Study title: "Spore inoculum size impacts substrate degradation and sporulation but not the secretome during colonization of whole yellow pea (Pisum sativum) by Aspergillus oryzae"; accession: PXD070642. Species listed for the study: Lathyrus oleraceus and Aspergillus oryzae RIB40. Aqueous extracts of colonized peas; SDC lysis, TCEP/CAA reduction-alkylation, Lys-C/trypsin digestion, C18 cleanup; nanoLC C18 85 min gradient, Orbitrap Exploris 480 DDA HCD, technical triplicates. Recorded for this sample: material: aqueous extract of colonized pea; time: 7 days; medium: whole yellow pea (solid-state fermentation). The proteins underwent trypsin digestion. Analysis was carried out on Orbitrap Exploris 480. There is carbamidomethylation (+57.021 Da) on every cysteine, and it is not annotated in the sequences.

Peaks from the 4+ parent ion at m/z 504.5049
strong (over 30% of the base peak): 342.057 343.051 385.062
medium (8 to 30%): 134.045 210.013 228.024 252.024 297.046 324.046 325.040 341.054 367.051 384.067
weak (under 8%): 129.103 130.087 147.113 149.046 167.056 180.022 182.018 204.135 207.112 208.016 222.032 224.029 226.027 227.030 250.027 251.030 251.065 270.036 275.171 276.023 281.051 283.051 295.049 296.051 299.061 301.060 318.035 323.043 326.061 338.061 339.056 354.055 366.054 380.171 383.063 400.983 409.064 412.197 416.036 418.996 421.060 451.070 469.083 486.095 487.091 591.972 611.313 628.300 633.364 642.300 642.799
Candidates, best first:
  GGQHVDSIGHGTHVSGTIAGK (medium)
Observed mass: 2013.990 Da
Fragment matches: y1-H2O 129.103 | y1-NH3 130.087 | y1 147.113 | y2 204.135 | y3 275.171 | b4 380.171 | y13++ 611.313 | y7 633.364 | b13++ 642.300 | b13++ isotope 642.799